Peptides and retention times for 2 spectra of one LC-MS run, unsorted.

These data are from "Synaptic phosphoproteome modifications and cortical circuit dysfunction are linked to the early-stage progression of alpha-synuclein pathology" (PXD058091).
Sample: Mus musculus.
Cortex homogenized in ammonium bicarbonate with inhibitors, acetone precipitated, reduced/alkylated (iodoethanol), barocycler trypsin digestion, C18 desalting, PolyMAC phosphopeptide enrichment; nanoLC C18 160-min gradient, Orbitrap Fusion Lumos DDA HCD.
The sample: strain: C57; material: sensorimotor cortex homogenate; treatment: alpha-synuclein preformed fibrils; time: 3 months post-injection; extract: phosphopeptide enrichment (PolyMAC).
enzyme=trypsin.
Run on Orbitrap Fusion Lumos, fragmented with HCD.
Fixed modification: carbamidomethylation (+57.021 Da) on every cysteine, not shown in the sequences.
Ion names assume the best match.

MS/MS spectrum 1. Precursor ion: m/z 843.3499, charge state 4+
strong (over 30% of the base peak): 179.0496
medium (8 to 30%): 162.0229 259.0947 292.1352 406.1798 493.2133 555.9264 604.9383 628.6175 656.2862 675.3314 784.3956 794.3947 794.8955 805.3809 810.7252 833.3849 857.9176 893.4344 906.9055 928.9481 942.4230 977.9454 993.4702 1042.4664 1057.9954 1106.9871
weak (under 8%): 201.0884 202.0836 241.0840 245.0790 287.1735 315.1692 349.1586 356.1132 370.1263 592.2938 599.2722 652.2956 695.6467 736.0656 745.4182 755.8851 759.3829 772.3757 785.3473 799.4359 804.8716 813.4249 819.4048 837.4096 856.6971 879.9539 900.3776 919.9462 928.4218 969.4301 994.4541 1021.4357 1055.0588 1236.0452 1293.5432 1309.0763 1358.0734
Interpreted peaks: 179.0496 is y1+ | 292.1352 is y2+ | 349.1586 is y3+ | 406.1798 is y4+ | 493.2133 is y5+ | 656.2862 is y6+ | 592.2938 is b5+ | 804.8716 is b15++ | 833.3849 is b16++ | 555.9264 is b16+++ | 906.9055 is b17++ | 604.9383 is b17+++ | 942.4230 is b18++ | 628.6175 is b18+++ | 977.9454 is b19++ | 652.2956 is b19+++ | 1042.4664 is b20++ | 1106.9871 is b21++ | 1236.0452 is b23++ | 1293.5432 is b24++ | 1358.0734 is b25++ | 675.3314 is b6-H3PO4+ | 772.3757 is b7-H3PO4+ | 755.8851 is b15-H3PO4++ | 784.3956 is b16-H3PO4++ | 857.9176 is b17-H3PO4++ | 893.4344 is b18-H3PO4++ | 928.9481 is b19-H3PO4++ | 969.4301 is b19-NH3++ | 993.4702 is b20-H3PO4++ | 1057.9954 is b21-H3PO4++ | 1309.0763 is b25-H3PO4++ | 201.0884 is int(AE) | 202.0836 is int(SGG) | 241.0840 is int(EE-H2O) | 245.0790 is int(ED) | 259.0947 is int(EE) | 315.1692 is int(SGGL)
Candidate: KKS[Phospho]PAT[Phospho]PQAKPDGAAGM[Oxidation]AAEEEEDEYSGGLC - confident
Retention time: 40.9 min

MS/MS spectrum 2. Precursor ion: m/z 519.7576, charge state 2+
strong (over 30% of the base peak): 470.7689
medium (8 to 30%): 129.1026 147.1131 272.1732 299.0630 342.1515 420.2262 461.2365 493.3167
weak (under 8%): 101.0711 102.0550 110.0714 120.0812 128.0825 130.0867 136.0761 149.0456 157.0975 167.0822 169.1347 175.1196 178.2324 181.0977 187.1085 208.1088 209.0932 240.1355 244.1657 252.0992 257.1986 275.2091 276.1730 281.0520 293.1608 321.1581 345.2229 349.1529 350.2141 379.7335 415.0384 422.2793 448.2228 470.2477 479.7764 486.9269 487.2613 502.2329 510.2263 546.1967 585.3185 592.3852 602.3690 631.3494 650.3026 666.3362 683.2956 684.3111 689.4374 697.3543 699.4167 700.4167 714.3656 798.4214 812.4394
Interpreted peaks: 147.1131 is y1+ | 275.2091 is y2+ | 422.2793 is y3+ | 493.3167 is y4+ | 592.3852 is y5+ | 689.4374 is y6+ | 345.2229 is y6++ | 546.1967 is b5+ | 129.1026 is y1-H2O+ | 130.0867 is y1-NH3+ | 257.1986 is y2-H2O+ | 379.7335 is y7-H3PO4++ | 252.0992 is b3-H3PO4+ | 349.1529 is b4-H3PO4+ | 448.2228 is b5-H3PO4+ | 470.7689 is parent-H3PO4++ | 276.1730 is int(FK) | 101.0711 is imm Q | 120.0812 is imm F
Candidate: [Gln->pyro-Glu]-QAS[Phospho]PVAFKK - confident
Retention time: 21.6 min